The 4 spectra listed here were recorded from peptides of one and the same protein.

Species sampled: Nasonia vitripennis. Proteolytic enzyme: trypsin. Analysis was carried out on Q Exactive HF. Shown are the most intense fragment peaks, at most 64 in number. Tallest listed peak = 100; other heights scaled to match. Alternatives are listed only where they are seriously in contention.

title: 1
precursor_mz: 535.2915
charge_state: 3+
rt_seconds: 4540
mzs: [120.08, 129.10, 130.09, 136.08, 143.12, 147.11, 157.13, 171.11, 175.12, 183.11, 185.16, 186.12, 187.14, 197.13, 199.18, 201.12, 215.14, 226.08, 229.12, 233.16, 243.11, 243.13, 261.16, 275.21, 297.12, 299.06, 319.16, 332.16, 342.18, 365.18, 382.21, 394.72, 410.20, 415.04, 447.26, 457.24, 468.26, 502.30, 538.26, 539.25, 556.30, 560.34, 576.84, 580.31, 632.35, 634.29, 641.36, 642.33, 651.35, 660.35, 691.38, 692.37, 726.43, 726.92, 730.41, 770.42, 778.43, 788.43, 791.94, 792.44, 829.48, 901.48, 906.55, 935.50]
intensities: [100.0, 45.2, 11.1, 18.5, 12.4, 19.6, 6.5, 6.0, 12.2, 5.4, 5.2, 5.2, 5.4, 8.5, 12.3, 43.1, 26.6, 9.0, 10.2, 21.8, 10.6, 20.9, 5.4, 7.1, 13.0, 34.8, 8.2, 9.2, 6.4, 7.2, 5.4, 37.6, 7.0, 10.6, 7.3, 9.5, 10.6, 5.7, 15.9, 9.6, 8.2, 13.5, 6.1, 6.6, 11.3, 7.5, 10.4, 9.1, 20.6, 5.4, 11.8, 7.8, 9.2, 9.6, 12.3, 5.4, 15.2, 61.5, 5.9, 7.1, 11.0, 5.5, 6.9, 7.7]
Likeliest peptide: QNALELFPMLKGDK
Match probability: 90%
Identified fragments:
F immonium: 120.08
y1-H2O+: 129.10
y1-NH3+: 130.09
y1+: 147.11
internal-KG: 186.12
internal-LE-CO: 215.14
b2-NH3+: 226.08
internal-LF-CO: 233.16
b2+: 243.11
internal-LE: 243.13
internal-LF: 261.16
b3-NH3+: 297.12
y3+: 319.16
internal-PML: 342.18
y7++: 394.72
b4-NH3+: 410.20
y4+: 447.26
y8++: 468.26
b5-H2O+: 538.26
b5-NH3+: 539.25
y5+: 560.34
y10-H2O++: 580.31
internal-PMLKGD: 642.33
b6-H2O+: 651.35
y6+: 691.38
y7-H2O+: 770.42
y7+: 788.43
y8+: 935.50

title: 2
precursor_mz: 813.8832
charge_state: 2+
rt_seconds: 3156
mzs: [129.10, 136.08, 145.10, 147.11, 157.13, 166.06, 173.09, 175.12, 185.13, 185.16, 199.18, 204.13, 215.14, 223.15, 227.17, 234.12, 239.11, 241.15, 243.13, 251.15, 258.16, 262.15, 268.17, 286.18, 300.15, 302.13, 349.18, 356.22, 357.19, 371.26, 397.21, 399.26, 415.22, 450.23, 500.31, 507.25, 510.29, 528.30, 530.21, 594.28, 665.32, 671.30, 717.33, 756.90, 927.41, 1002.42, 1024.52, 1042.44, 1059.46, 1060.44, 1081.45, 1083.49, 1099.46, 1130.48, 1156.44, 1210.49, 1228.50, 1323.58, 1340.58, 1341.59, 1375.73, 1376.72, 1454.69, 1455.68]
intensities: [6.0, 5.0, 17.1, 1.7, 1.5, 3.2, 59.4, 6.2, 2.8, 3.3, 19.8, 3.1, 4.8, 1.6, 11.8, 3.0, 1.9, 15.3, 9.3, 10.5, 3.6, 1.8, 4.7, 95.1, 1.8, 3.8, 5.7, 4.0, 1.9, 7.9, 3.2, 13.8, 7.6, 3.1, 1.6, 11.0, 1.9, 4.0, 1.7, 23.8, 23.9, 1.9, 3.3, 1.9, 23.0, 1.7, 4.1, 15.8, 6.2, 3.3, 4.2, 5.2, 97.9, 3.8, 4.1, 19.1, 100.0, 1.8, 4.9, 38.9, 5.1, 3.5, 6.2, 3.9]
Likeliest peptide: TALIEGDDFASGTSSR
Match probability: 99%
Identified fragments:
a2+: 145.10
internal-AL-CO: 157.13
b2+: 173.09
y1+: 175.12
internal-AL: 185.13
internal-LI-CO: 199.18
internal-IE-CO: 215.14
internal-LI: 227.17
internal-IE: 243.13
y2+: 262.15
b3-H2O+: 268.17
b3+: 286.18
internal-IEG: 300.15
y3+: 349.18
internal-LIE: 356.22
a4+: 371.26
b4+: 399.26
y4+: 450.23
a5+: 500.31
y5+: 507.25
b5-H2O+: 510.29
b5+: 528.30
y6+: 594.28
y7+: 665.32
y13++: 671.30
y9+: 927.41
y10+: 1042.44
y11-H2O+: 1081.45
y11+: 1099.46
y12-H2O+: 1210.49
y12+: 1228.50
y13-H2O+: 1323.58
y13+: 1341.59

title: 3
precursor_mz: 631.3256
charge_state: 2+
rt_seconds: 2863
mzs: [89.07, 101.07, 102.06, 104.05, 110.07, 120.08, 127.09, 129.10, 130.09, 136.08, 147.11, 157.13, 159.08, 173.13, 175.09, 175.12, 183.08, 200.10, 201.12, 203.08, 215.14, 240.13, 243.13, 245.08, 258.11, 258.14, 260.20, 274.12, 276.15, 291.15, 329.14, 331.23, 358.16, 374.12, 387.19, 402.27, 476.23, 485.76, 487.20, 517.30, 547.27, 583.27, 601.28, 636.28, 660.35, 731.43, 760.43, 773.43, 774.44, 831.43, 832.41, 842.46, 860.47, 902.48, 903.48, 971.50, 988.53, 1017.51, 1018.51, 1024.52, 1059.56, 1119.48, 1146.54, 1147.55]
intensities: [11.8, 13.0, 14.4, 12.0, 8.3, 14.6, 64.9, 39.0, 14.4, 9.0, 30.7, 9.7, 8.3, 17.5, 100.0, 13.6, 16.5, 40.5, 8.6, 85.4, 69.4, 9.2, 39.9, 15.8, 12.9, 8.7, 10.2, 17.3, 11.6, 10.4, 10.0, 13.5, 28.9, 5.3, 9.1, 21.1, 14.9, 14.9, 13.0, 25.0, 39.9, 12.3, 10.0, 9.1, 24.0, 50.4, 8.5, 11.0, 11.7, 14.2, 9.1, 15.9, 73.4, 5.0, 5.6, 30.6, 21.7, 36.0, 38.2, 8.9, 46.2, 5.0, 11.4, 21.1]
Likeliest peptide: AMAQETIDAAIK
Match probability: 99%
Identified fragments:
Q immonium: 101.07
E immonium: 102.06
M immonium: 104.05
y1-H2O+: 129.10
y1-NH3+: 130.09
y1+: 147.11
a2+: 175.09
internal-AQ: 200.10
b2+: 203.08
internal-TI: 215.14
internal-QE: 258.11
y2+: 260.20
b3+: 274.12
internal-AQE: 329.14
y3+: 331.23
y4+: 402.27
y9-H2O++: 485.76
y5+: 517.30
y7+: 731.43
y8-H2O+: 842.46
y8+: 860.47
y9-NH3+: 971.50
y9+: 988.53
y10+: 1059.56
Apparently also in the isolation window: IEDELIAAEEK, 2+, precursor 630.32. Ions: b2+ 243.13, y2+ 276.15, b3+ 358.16, y4+ 476.23, b4+ 487.20, y5+ 547.27, y6+ 660.35, y7+ 773.43, y8+ 902.48, y9+ 1017.51

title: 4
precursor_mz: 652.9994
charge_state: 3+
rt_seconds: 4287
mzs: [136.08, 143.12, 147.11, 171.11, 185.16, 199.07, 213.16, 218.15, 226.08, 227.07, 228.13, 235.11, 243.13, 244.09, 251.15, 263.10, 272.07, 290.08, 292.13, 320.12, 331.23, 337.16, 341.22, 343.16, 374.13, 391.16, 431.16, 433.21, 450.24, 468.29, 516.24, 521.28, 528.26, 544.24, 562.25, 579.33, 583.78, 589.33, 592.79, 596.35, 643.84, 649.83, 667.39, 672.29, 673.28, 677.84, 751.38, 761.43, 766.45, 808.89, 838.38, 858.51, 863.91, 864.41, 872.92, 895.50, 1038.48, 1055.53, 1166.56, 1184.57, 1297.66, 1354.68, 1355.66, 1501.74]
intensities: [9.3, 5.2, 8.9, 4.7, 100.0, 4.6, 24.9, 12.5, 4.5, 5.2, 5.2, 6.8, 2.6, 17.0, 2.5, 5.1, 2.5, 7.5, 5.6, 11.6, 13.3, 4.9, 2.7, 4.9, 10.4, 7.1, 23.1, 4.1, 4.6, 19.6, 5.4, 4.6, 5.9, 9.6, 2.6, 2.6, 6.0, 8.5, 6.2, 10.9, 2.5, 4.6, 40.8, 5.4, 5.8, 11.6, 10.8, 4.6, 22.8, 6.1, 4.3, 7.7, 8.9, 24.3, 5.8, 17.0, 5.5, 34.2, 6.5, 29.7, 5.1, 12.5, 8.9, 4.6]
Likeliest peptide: LVQDFGLEC[Carbamidomethyl]EVAQHLAK
Match probability: 99%
Identified fragments:
internal-GL-CO: 143.12
y1+: 147.11
internal-GL: 171.11
a2+: 185.16
b2+: 213.16
y2+: 218.15
internal-VQ: 228.13
internal-DF-CO: 235.11
internal-LE: 243.13
internal-QD: 244.09
internal-HL: 251.15
internal-DF: 263.10
internal-EC[Carbamidomethyl]-H2O: 272.07
internal-EC[Carbamidomethyl]: 290.08
internal-DFG: 320.12
y3+: 331.23
internal-AQH: 337.16
b3+: 341.22
internal-VQD: 343.16
internal-QDF: 391.16
internal-AQHL: 450.24
y4+: 468.29
y9++: 528.26
y5-NH3+: 579.33
y10-H2O++: 583.78
y10++: 592.79
y5+: 596.35
y6+: 667.39
y12++: 677.84
y13++: 751.38
y7+: 766.45
y14++: 808.89
y15-H2O++: 863.91
y15-NH3++: 864.41
y15++: 872.92
y8+: 895.50
y9+: 1055.53
y10-H2O+: 1166.56
y10+: 1184.57
y11+: 1297.66
y12+: 1354.68
y13+: 1501.74

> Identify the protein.
Glycerol-3-phosphate dehydrogenase (100113822, A0A7M7QC69).

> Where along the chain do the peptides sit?
TALIEGDDFASGTSSR (84-99), QNALELFPMLKGDK (187-200), AMAQETIDAAIK (430-441), LVQDFGLECEVAQHLAK (472-488).

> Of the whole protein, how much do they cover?
59 of 752 residues; coverage 8%.